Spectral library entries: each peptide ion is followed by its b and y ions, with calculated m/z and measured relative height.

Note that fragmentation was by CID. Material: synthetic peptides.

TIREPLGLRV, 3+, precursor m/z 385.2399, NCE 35
peak(118.09, 1) y1 | peak(186.12, 1) b3 2+
peak(194.14, 1) y3 2+ | peak(215.14, 6) b2
peak(222.65, 3) y4 2+ | peak(250.65, 1) b4 2+
peak(274.19, 3) y2 | peak(279.19, 1) y5 2+
peak(299.17, 12) b5 2+ | peak(327.72, 6) y6 2+
peak(355.71, 47) b6 2+ | peak(371.24, 1) b3
peak(387.27, 1) y3 | peak(392.24, 1) y7 2+
peak(440.77, 1) b8 2+ | peak(444.29, 100) y4
peak(470.29, 52) y8 2+ | peak(500.28, 4) b4
peak(518.82, 2) b9 2+ | peak(526.83, 7) y9 2+
peak(557.38, 4) y5 | peak(597.34, 8) b5
peak(654.43, 1) y6 | peak(710.42, 2) b6
peak(767.44, 1) b7 | peak(783.47, 1) y7

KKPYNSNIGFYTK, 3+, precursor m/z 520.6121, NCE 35
peak(147.11, 1) y1 | peak(206.12, 1) y3 2+
peak(248.16, 2) y2 | peak(257.20, 2) b2
peak(259.16, 1) b4 2+ | peak(279.65, 1) y4 2+
peak(308.16, 1) y5 2+ | peak(316.18, 1) b5 2+
peak(354.25, 1) b3 | peak(359.70, 2) b6 2+
peak(364.70, 5) y6 2+ | peak(411.22, 7) y3
peak(416.72, 6) b7 2+ | peak(421.72, 2) y7 2+
peak(465.24, 21) y8 2+ | peak(473.26, 21) b8 2+
peak(501.77, 3) b9 2+ | peak(517.31, 1) b4
peak(558.29, 10) y4 | peak(575.31, 3) b10 2+
peak(603.79, 1) y10 2+ | peak(615.31, 100) y5
peak(631.36, 4) b5 | peak(652.32, 14) y11 2+
peak(656.84, 1) b11 2+ | peak(707.36, 8) b12 2+
peak(716.37, 12) y12 2+ | peak(718.39, 3) b6
peak(728.40, 21) y6 | peak(832.43, 4) b7
peak(842.44, 7) y7 | peak(929.47, 4) y8
peak(945.52, 1) b8 | peak(1002.54, 1) b9
peak(1043.52, 1) y9 | peak(1149.61, 1) b10
peak(1206.58, 1) y10 | peak(1312.67, 1) b11

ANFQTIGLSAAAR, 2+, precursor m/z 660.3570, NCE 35
peak(186.09, 1) b2 | peak(246.16, 5) y2
peak(317.19, 8) y3 | peak(333.16, 7) b3
peak(379.73, 1) y8 2+ | peak(388.23, 20) y4
peak(430.25, 1) y9 2+ | peak(461.21, 8) b4
peak(475.26, 47) y5 | peak(494.28, 2) y10 2+
peak(562.26, 14) b5 | peak(567.82, 27) y11 2+
peak(588.35, 17) y6 | peak(645.37, 100) y7
peak(675.35, 14) b6 | peak(732.37, 5) b7
peak(758.45, 27) y8 | peak(845.45, 17) b8
peak(859.50, 31) y9 | peak(932.48, 10) b9
peak(987.56, 13) y10 | peak(1003.52, 2) b10
peak(1074.56, 6) b11 | peak(1134.63, 4) y11
peak(1145.59, 3) b12

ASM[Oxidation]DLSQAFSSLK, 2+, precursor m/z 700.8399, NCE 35
peak(260.20, 3) y2 | peak(306.11, 2) b3
peak(347.23, 11) y3 | peak(421.14, 9) b4
peak(434.23, 38) y8 2+ | peak(434.26, 38) y4
peak(534.22, 24) b5 | peak(548.29, 1) y10 2+
peak(581.33, 29) y5 | peak(621.81, 39) y11 2+
peak(652.37, 30) y6 | peak(665.32, 15) y12 2+
peak(749.31, 8) b7 | peak(780.43, 27) y7
peak(820.35, 13) b8 | peak(867.46, 100) y8
peak(967.42, 24) b9 | peak(980.54, 15) y9
peak(1054.45, 7) b10 | peak(1095.57, 25) y10
peak(1141.48, 2) b11 | peak(1242.60, 1) y11
peak(1254.57, 4) b12

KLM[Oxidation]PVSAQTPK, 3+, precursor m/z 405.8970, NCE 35
peak(147.11, 1) y1 | peak(173.11, 1) y3 2+
peak(195.11, 1) b3 2+ | peak(237.14, 1) y4 2+
peak(242.19, 1) b2 | peak(243.64, 1) b4 2+
peak(244.17, 1) y2 | peak(272.66, 2) y5 2+
peak(293.18, 77) b5 2+ | peak(316.17, 16) y6 2+
peak(336.69, 12) b6 2+ | peak(345.21, 3) y3
peak(365.71, 1) y7 2+ | peak(372.21, 4) b7 2+
peak(389.22, 15) b3 | peak(414.23, 5) y8 2+
peak(436.24, 1) b8 2+ | peak(473.27, 12) y4
peak(486.27, 8) b4 | peak(535.29, 2) b10 2+
peak(544.29, 15) y10 2+ | peak(544.31, 15) y5
peak(585.34, 7) b5 | peak(631.34, 100) y6
peak(672.37, 2) b6 | peak(730.41, 1) y7
peak(743.41, 1) b7 | peak(827.46, 1) y8
peak(871.47, 1) b8 | peak(974.50, 1) y9

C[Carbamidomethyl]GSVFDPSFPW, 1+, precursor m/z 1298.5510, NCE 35
peak(449.22, 6) y3 | peak(536.25, 4) y4
peak(551.23, 3) b5 | peak(633.30, 75) y5
peak(666.26, 7) b6 | peak(748.33, 84) y6
peak(763.31, 7) b7 | peak(895.40, 31) y7
peak(994.47, 8) y8 | peak(997.41, 16) b9
peak(1081.50, 12) y9 | peak(1094.46, 100) b10